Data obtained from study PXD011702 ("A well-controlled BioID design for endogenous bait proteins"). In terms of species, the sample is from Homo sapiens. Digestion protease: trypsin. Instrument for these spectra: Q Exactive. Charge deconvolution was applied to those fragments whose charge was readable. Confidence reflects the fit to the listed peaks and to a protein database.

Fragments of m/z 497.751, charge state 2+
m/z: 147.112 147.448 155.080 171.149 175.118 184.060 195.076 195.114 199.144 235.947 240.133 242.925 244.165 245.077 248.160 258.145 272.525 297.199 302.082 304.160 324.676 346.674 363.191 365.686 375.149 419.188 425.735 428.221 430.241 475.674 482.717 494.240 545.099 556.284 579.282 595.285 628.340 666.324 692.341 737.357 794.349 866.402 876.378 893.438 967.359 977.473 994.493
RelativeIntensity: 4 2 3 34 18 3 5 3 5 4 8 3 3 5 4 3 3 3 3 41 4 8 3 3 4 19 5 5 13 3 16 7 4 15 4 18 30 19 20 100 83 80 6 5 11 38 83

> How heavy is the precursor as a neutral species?
Result 993.487 Da; calc: (m/z − 1.00728) × 2.

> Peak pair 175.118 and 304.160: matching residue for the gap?
Between the peaks lies a gap of 129.042, matching glutamate (E), for which the residue mass is 129.043.

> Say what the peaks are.
175.118 y1; 304.160 y2; 595.285 y4; 666.324 y5; 737.357 y6; 866.402 y7; 258.145 b2; 240.133 b2-H2O; 994.493 p

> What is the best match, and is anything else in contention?
KEAAYQER
Est. probability: 99%

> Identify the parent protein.
RNA-binding protein 25 (RBM25, P49756), residues 453 to 460.